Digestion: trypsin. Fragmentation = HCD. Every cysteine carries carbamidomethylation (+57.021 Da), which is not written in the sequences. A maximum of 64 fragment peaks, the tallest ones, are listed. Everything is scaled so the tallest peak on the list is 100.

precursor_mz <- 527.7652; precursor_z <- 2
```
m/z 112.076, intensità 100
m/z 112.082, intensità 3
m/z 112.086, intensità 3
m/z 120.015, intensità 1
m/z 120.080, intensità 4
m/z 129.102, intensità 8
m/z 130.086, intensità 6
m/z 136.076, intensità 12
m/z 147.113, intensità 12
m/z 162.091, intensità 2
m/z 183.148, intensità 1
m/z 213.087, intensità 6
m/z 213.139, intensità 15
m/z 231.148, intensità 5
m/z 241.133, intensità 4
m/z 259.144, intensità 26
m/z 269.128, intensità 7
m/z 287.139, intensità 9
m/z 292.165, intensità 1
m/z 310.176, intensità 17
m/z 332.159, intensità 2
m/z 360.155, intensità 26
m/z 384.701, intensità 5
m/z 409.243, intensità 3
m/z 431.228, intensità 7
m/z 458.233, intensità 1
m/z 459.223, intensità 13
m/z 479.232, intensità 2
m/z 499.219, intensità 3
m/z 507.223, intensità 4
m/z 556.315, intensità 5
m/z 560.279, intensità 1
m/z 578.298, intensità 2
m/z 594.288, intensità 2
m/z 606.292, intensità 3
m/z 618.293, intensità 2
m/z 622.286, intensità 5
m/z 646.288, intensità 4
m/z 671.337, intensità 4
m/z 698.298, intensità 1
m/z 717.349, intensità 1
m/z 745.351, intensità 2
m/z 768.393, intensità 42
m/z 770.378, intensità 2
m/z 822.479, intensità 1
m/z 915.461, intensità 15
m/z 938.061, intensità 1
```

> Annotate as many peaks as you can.
147.113: y1
310.176: y2
409.243: y3
556.315: y4
671.337: y5
768.393: y6
384.701: y6++
915.461: y7
458.233: y7++
287.139: b2
499.219: b4
646.288: b5
745.351: b6
129.102: y1-H2O
130.086: y1-NH3
292.165: y2-H2O
269.128: b2-H2O
112.076: a1
259.144: a2
618.293: a5
213.087: internal PD
360.155: internal FPD
459.223: internal PDFV
507.223: internal FPDF
622.286: internal PDFVY
120.080: imm. F
136.076: imm. Y

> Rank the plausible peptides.
[+42.0106]-PFPDFVYK
Assignment confidence: 99%
Competing matches: none in contention